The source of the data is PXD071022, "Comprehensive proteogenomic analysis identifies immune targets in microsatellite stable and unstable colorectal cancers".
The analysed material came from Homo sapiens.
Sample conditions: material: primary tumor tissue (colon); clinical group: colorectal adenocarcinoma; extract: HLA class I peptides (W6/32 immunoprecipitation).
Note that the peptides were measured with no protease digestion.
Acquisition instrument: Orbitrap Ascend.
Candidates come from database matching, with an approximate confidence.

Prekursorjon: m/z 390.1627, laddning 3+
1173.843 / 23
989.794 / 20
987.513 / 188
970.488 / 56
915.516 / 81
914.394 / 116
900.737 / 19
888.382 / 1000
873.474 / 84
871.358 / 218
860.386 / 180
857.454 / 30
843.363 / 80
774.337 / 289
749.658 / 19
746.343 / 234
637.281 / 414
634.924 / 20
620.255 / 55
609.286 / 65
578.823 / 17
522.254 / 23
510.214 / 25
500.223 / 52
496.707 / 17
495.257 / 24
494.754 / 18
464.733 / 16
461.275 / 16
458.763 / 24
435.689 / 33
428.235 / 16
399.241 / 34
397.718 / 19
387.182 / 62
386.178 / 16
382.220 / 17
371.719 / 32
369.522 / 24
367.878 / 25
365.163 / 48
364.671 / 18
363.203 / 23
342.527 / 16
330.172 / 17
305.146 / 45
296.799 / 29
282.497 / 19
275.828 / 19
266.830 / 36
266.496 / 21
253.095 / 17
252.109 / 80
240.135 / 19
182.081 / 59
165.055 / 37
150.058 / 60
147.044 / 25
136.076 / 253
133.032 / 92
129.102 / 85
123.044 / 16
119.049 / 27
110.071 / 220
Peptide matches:
1. DRNNHHNMM, probability 99%
Elemental formula: C44H69N19O15S2; Theoretical neutral mass: 1167.4662 Da; Explained intensity: 60%; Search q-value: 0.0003; Protein: Phospholipid phosphatase 3 (PLPP3, O14495); Species: Homo sapiens
Peak annotations: 110.071 imm(H); 150.058 y1; 252.109 int(NH); 386.178 b3; 435.689 b7-18^2; 500.223 b4; 510.214 b8^2; 522.254 int(RNNH); 609.286 a5; 620.255 b5-17; 637.281 b5; 746.343 a6; 774.337 b6; 860.386 a7; 871.358 b7-17; 888.382 b7